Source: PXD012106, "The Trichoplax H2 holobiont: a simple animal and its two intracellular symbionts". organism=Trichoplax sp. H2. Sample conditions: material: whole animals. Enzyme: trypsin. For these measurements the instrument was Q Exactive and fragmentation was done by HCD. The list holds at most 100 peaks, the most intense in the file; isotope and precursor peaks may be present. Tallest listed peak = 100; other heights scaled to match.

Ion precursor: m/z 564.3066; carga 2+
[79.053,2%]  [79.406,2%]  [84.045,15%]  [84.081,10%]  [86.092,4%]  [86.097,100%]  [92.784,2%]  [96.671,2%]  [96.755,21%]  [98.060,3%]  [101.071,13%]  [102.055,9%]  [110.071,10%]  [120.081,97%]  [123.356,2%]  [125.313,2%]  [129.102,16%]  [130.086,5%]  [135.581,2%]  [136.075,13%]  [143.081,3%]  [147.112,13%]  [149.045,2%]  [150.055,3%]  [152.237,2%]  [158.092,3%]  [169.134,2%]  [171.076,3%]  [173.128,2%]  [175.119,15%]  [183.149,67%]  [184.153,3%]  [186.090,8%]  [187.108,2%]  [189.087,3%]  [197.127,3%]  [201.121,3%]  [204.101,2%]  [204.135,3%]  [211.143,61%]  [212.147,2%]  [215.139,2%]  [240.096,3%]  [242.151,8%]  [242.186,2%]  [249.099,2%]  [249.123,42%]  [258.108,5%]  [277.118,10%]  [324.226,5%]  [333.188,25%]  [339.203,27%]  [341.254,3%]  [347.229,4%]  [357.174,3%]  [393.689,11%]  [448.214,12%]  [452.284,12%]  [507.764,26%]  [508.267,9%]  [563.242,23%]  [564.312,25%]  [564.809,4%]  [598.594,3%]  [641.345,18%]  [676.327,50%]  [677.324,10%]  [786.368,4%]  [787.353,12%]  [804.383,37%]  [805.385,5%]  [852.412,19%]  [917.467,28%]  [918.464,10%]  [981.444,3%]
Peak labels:
84.045,imm. Q-NH3
86.097,imm. L/I
101.071,imm. Q
158.092,y1-NH3
175.119,y1
183.149,a2
184.153,a2 M+1
211.143,b2
212.147,b2 M+1
242.151,int LQ
324.226,b3
333.188,y3
339.203,int PLQ
357.174,int QID
393.689,y7-H2O^2
448.214,y4
452.284,b4
507.764,y9^2
508.267,y9^2 M+1
676.327,y6
786.368,y7-H2O
787.353,y7-NH3
804.383,y7
805.385,y7 M+1
917.467,y8
918.464,y8 M+1
Top hit: LPLQIDDASR
Estimated confidence: very strong
Next best: -
Modifications: none; Calculated monoisotopic mass: 1126.5982 Da; Error: +0.4 ppm; Cleavages seen: 7 of 9; Protein match: Aspartate--tRNA ligase, cytoplasmic (TRIADDRAFT_56497, B3RYB0); Residues: 185-194; Neutral mass: 1126.599 Da; Order not shown by the fragments: I5-D6, A8-S9